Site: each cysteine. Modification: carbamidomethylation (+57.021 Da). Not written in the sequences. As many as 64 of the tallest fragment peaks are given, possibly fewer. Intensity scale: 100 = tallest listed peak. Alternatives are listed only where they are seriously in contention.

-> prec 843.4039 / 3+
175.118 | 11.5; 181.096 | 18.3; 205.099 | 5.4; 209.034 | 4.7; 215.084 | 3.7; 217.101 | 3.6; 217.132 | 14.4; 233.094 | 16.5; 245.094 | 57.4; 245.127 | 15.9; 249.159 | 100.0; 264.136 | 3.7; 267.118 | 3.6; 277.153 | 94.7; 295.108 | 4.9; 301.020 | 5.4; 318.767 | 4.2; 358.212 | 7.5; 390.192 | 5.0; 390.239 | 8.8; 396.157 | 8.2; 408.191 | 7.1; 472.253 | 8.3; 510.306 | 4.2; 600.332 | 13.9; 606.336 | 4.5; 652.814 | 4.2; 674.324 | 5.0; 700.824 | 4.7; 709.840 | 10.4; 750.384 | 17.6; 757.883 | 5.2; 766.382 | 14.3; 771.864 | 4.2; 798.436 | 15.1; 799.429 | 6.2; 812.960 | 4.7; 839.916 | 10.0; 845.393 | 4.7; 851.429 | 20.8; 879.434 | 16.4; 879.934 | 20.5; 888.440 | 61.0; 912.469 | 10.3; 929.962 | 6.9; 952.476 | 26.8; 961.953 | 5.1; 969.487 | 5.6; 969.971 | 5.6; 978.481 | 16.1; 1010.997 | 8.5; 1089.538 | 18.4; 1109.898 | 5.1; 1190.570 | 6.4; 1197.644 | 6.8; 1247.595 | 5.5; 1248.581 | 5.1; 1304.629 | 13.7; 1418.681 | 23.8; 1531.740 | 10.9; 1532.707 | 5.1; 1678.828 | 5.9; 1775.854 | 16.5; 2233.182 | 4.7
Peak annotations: 175.118 (y1), 205.099 (internal MT-28), 215.084 (internal MT-18), 217.101 (internal PM(+15.99)-28), 217.132 (internal PF-28), 233.094 (internal MT), 245.094 (internal PM(+15.99)), 245.127 (internal PF), 249.159 (a2), 277.153 (b2), 295.108 (internal YM), 358.212 (internal PFL), 396.157 (internal YMT), 408.191 (b3), 472.253 (internal PFLN), 606.336 (y5), 652.814 (y13^2), 700.824 (y14-18^2), 709.840 (y14^2), 750.384 (y7), 757.883 (y15-17^2), 766.382 (y15^2), 839.916 (y16^2), 851.429 (y8), 879.434 (y17-18^2), 879.934 (y17-17^2), 888.440 (y17^2), 952.476 (y9), 961.953 (b18^2), 1089.538 (y10), 1190.570 (y11), 1247.595 (y12), 1304.629 (y13), 1418.681 (y14), 1531.740 (y15), 1678.828 (y16), 1775.854 (y17)
Likeliest peptide: LYMTPM(+15.99)PFLNGGTHTTGSGLNFR - near certain, 98%
PTMs: oxidation on M6; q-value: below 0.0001; From protein: Plastocyanin-like domain-containing protein (NITMOv2_3660, A0A0K2GHG0); Organism: Nitrospira moscoviensis; Neutral mass: 2527.190 Da

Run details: Sample source (organism): Nitrospira moscoviensis. The sample: run type: fraction series; strain: M-1; genome: NZ_CP011801.1; material: cells; medium: NOB mineral salts medium with nitrite; setting: membrane bioreactor, steady state; extract: soluble protein fraction, high pH reversed-phase fractionated; fraction: high pH fraction 8. The protein sample was treated with trypsin for digestion. Spectrometer: Q Exactive.